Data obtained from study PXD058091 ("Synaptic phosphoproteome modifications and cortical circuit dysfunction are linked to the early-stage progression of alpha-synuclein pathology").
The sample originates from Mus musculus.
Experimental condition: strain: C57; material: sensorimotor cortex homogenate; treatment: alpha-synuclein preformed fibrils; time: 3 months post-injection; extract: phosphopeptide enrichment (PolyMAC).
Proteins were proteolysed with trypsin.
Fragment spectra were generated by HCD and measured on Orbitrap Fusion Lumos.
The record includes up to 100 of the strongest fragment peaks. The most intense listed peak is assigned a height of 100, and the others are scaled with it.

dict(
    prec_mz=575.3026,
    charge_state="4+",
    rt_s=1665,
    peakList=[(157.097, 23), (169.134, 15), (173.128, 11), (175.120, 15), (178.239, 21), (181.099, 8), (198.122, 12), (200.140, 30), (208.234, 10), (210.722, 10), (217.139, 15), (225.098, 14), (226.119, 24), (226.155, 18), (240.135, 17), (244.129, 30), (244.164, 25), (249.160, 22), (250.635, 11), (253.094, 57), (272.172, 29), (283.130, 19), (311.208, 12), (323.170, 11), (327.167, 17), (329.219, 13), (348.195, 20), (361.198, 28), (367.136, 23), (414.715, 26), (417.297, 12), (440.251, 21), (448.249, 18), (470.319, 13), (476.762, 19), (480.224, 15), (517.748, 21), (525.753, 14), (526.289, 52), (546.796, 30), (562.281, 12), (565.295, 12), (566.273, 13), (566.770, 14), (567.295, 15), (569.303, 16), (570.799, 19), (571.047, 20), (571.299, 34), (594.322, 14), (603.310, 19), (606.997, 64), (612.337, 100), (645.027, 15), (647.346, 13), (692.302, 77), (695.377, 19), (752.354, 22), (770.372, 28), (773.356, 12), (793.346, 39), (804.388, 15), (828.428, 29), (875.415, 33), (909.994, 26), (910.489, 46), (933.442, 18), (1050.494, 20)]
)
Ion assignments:
y1 +R: 175.120
y5: 603.310
y7 +PQ: 828.428
y7++: 414.715
y16++: 909.994
y16+++: 606.997
b2 +DH: 253.094
b3 +N: 367.136
b4 +I: 480.224
a2: 225.098
parent-H2O++++: 570.799
parent-NH3++++: 571.047
parent-NH3++++ isotope: 571.299
y16++ isotope: 910.489
Peptide call: DHNIPQESPKPVKPQGELER (0.90)
Formula: C99H160N30O33 | Monoisotopic mass: 2297.1764 Da | Mass error: +2.1 ppm | Matched intensity: 26% | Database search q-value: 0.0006 | Protein: Myosin-10 (Myh10, Q5SV64) | Protein positions: 207-226 | Species: Mus musculus | Precursor neutral mass: 2297.181 Da | Residues the ladder does not order: D1-H2, P5-K13, P14-Q15, G16-E19